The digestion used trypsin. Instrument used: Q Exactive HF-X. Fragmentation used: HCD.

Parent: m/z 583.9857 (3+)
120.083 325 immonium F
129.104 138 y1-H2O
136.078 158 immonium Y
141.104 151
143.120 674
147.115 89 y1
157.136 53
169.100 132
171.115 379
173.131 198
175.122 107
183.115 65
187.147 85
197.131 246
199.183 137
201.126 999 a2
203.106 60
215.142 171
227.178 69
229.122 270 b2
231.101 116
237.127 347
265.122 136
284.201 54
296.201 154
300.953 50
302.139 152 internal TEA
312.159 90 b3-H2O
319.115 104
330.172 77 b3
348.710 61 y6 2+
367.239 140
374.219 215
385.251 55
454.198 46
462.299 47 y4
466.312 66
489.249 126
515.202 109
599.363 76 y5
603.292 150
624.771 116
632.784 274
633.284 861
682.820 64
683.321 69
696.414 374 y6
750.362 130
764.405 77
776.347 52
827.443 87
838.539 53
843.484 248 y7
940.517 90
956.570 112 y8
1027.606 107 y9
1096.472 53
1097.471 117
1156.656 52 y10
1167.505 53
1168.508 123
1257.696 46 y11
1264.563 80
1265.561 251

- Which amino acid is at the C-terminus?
  Lysine (K).

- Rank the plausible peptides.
  DLTYTEAIFPHTTLK, 90%

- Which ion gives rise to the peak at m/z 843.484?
  The signal at m/z 843.484 is annotated y7: the last 7 residues (FPHTTLK), charge 1+.

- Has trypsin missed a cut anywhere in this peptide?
  No site was missed.

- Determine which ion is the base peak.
  m/z: 201.126 | Ion: a2 | Description: the first 2 residues (DL), charge 1+, minus CO

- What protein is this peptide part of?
  Lactate dehydrogenase (CKN69_11230, A0A2R8A0V6, Carnobacterium divergens), residues 49 to 63; number of other genes with the same peptide: 1.